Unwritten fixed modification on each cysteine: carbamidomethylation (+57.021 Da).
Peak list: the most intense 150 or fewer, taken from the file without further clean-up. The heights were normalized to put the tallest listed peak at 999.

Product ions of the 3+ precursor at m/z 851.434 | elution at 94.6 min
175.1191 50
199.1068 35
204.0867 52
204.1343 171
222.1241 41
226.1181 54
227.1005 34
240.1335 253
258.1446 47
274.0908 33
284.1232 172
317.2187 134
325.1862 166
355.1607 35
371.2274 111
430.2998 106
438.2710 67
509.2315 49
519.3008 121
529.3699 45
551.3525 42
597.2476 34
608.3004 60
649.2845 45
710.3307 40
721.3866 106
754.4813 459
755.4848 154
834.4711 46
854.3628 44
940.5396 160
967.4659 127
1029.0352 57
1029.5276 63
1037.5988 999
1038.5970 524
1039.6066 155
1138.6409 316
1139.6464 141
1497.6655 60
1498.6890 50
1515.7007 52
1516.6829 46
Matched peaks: 204.13: y2, 317.22: y3, 430.30: y4, 529.37: y5, 754.48: y7, 940.54: y9, 1037.60: y10, 519.30: y10²⁺, 1138.64: y11, 258.14: b2, 371.23: b3, 967.47: b8, 1515.70: b13, 240.13: b2-H2O, 649.28: b11-H2O²⁺, 1497.67: b13-H2O, 199.11: internal-TP, 226.12: internal-PQ, 227.10: internal-EP, 284.12: internal-PGE, 325.19: internal-PQV, 355.16: internal-EPQ, 438.27: internal-PQVL, 509.23: internal-PGEPQ, 551.35: internal-PQVLL, 608.30: internal-PGEPQV, 755.48: y7 M+1, 1038.60: y10 M+1, 1039.61: y10 M+2, 1139.65: y11 M+1
Potential peptides:
1. EKIEGCHICTSVTPGEPQVLLGK [0.99]
Modifications: only the fixed ones
Formula: C109H182N30O36S2
Matched intensity: 88%
Cleavages seen: 11 of 22
Source protein: Kinesin-like protein KIF21B (Kif21b, Q9QXL1)
Protein positions: 22-44
Observed mass: 2551.280 Da
Residues the ladder does not order: E1-K2, E4-I8, C9-V12, G15-E16, P17-Q18, G22-K23

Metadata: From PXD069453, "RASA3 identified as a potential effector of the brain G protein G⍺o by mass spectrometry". Organism: Mus musculus. Sample conditions: material: whole brain lysate immunoprecipitate; treatment: control IgG IP; extract: gel plug in-gel tryptic digest. Digested with trypsin. The measurements were made on Q Exactive Plus.